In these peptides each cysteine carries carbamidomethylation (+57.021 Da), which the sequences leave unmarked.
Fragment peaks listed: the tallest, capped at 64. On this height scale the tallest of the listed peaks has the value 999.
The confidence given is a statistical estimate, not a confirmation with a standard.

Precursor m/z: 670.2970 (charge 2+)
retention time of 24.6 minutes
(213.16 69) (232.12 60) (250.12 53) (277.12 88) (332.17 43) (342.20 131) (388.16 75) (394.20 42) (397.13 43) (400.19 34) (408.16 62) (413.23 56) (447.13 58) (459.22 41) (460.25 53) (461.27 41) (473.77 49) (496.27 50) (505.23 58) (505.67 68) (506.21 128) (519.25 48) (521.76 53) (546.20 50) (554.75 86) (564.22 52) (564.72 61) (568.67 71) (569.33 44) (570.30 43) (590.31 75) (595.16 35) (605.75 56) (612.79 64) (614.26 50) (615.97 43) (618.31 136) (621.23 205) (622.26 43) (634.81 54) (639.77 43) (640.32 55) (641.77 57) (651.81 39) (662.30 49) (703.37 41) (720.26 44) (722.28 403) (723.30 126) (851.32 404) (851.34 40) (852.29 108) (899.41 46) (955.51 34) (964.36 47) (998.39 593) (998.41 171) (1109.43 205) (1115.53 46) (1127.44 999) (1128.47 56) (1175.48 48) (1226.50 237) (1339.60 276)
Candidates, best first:
1) IVEFETN(+0.98)DDEK 99%
PTMs: deamidation on N7
Theoretical neutral mass: 1338.5827 Da
Error: -2.4 ppm
Cleavages seen: 7 of 10
Protein's organism: Caulobacter vibrioides
Order not fixed by the main ion series: D8-K11
Fragment annotation: 1127.44: y9, 998.39: y8, 851.32: y7, 722.28: y6, 1226.50: y10, 621.23: y5, 1109.43: y9-H2O, 618.31: b5, 342.20: b3, 506.21: y4, 277.12: internal-EF, 213.16: b2, 564.72: y9²⁺+i, 447.13: internal-TN(+0.98)DD, 564.22: y9²⁺, 1175.48: b10-H2O

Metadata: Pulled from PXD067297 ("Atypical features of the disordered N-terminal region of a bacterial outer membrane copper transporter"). Taxon: Caulobacter vibrioides NA1000. Sample conditions: strain: NA1000; medium: PYE. For digestion, trypsin was used. Measured on timsTOF Pro.